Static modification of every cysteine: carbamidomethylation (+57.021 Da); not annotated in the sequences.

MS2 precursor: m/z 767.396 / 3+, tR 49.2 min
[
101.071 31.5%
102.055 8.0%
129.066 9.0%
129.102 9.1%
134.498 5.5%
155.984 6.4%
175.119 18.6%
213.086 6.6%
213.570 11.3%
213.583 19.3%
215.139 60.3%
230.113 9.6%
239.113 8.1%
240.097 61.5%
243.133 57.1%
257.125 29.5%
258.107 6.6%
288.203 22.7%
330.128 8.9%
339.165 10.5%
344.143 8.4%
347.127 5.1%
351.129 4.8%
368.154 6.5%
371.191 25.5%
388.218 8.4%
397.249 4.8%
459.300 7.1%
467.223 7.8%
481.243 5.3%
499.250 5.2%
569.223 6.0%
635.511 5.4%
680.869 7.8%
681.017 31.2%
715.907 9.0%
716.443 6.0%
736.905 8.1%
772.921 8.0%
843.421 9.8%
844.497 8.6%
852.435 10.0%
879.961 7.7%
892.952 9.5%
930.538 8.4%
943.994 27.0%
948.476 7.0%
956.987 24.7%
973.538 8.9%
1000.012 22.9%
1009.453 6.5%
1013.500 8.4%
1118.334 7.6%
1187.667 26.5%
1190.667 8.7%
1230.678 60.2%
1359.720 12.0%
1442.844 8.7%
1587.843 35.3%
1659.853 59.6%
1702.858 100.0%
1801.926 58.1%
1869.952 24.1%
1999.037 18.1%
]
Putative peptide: LEQQVDDLEGSLEQEKK[Carbamyl]LR (0.40) / LEQQVDDLEGSLEQEKK[Carbamyl]IR (0.40) / LEQQVDDLEGSLEQEK[Carbamyl]KLR (0.05)
Measured neutral mass: 2299.166 Da
Annotation (top candidate):
[
101.071 31.5% [Imm-Q]
102.055 8.0% [Imm-E]
129.066 9.0% [unassigned]
129.102 9.1% [unassigned]
134.498 5.5% [unassigned]
155.984 6.4% [unassigned]
175.119 18.6% [y1]
213.086 6.6% [unassigned]
213.570 11.3% [unassigned]
213.583 19.3% [unassigned]
215.139 60.3% [a2]
230.113 9.6% [internal EQ-CO]
239.113 8.1% [unassigned]
240.097 61.5% [internal EQ-H2O]
243.133 57.1% [b2]
257.125 29.5% [internal QQ]
258.107 6.6% [internal EQ]
288.203 22.7% [y2]
330.128 8.9% [internal VDD]
339.165 10.5% [unassigned]
344.143 8.4% [internal DDL]
347.127 5.1% [unassigned]
351.129 4.8% [unassigned]
368.154 6.5% [unassigned]
371.191 25.5% [b3]
388.218 8.4% [unassigned]
397.249 4.8% [unassigned]
459.300 7.1% [y3]
467.223 7.8% [unassigned]
481.243 5.3% [b4-H2O]
499.250 5.2% [b4]
569.223 6.0% [unassigned]
635.511 5.4% [unassigned]
680.869 7.8% [unassigned]
681.017 31.2% [unassigned]
715.907 9.0% [unassigned]
716.443 6.0% [y5]
736.905 8.1% [y12++]
772.921 8.0% [unassigned]
843.421 9.8% [y14-NH3++]
844.497 8.6% [y6]
852.435 10.0% [unassigned]
879.961 7.7% [unassigned]
892.952 9.5% [y15-NH3++]
930.538 8.4% [unassigned]
943.994 27.0% [unassigned]
948.476 7.0% [unassigned]
956.987 24.7% [y16-NH3++]
973.538 8.9% [y7]
1000.012 22.9% [unassigned]
1009.453 6.5% [unassigned]
1013.500 8.4% [unassigned]
1118.334 7.6% [unassigned]
1187.667 26.5% [unassigned]
1190.667 8.7% [unassigned]
1230.678 60.2% [y10]
1359.720 12.0% [y11]
1442.844 8.7% [unassigned]
1587.843 35.3% [y13]
1659.853 59.6% [unassigned]
1702.858 100.0% [y14]
1801.926 58.1% [y15]
1869.952 24.1% [unassigned]
1999.037 18.1% [unassigned]
]

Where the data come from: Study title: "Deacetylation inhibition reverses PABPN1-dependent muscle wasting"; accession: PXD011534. The origin of the sample is Mus musculus. The sample: genotype: PABPN1 knockdown (shRNA); extract: acetyl-lysine peptide enrichment. Protease: trypsin. The mass spectrometer used for acquisition was Q Exactive.